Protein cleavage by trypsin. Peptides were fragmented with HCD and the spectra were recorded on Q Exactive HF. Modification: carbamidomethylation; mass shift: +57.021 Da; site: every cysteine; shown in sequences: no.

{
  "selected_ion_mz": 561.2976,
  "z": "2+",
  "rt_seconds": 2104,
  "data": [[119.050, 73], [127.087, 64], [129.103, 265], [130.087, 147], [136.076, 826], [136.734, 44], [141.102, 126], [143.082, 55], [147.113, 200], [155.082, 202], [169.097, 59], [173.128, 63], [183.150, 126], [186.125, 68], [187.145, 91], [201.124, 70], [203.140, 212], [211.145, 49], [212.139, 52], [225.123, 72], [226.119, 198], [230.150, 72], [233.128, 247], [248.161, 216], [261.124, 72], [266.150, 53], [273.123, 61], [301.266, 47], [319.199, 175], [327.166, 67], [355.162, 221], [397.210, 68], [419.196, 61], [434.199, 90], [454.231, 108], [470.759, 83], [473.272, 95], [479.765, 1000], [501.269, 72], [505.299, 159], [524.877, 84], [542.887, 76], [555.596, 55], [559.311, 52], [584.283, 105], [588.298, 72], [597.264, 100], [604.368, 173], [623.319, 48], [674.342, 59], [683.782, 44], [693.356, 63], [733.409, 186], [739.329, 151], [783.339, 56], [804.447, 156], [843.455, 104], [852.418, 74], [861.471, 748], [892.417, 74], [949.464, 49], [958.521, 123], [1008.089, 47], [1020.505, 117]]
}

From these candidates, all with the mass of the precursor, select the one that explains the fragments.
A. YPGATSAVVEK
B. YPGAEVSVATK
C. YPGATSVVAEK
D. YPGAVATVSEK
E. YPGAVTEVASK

B: YPGAEVSVATK.

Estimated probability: 99%
Peak assignments: y1 at 147.11, y2 at 248.16, y3 at 319.20, y5 at 505.30, y6 at 604.37, y7 at 733.41, y8 at 804.45, y9 at 861.47, y10 at 958.52, y10(2+) at 479.77, b2 at 261.12, y1-H2O at 129.10, y1-NH3 at 130.09, y2-H2O at 230.15, y9-H2O at 843.46, y10-H2O(2+) at 470.76, a2 at 233.13, internal PG-CO at 127.09, internal PG at 155.08, internal PGA at 226.12, internal PGAE at 355.16, internal PGAEV at 454.23, immonium Y at 136.08